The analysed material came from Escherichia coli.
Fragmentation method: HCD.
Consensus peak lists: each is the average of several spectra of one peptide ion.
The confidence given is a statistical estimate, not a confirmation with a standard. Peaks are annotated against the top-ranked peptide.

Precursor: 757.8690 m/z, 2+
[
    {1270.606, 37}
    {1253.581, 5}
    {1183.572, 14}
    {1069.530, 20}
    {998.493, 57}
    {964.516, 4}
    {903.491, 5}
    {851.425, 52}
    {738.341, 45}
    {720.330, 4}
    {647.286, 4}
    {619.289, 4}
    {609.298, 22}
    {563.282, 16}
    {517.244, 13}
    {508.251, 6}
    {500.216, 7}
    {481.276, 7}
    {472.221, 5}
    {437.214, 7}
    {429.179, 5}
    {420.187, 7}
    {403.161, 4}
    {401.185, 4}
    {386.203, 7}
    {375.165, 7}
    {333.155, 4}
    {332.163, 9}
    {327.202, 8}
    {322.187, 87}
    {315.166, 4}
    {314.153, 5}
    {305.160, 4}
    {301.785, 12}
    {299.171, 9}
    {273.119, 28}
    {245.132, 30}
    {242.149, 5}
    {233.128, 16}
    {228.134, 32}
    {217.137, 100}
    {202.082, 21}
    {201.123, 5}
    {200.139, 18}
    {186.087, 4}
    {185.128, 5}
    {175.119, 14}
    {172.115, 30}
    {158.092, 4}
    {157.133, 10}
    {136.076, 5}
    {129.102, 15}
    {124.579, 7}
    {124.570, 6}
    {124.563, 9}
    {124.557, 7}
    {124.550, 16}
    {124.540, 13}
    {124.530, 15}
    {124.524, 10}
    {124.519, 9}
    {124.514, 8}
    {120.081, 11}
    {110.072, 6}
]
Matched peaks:
175.119 y1 +R
322.187 y2 +F
437.214 y3 +D
508.251 y4 +A
609.298 y5 +T
738.341 y6 +E
851.425 y7 +I
998.493 y8 +F
1069.530 y9 +A
1183.572 y10 +N
1270.606 y11 +S
245.132 b2 +ML
332.163 b3 +S
517.244 b5 +NA
158.092 y1-NH3
305.160 y2-NH3
420.187 y3-NH3
720.330 y6-H2O
1253.581 y11-NH3
314.153 b3-H2O
429.179 b4-NH3
500.216 b5-NH3
647.286 b6-NH3
217.137 a2
186.087 int. NA
201.123 int. LS
202.082 int. SN
273.119 int. SNA
315.166 int. LSN
333.155 int. NAF
386.203 int. LSNA
120.081 immonium F
Likeliest peptide: MLSNAFIETADFR
ID confidence: 99%
Modifications: none
Formula: C67H103N17O21S
Calculated mass: 1513.7235 Da
Intensity explained: 66%
Taxon: Escherichia coli
Order taken from the database: M1-L2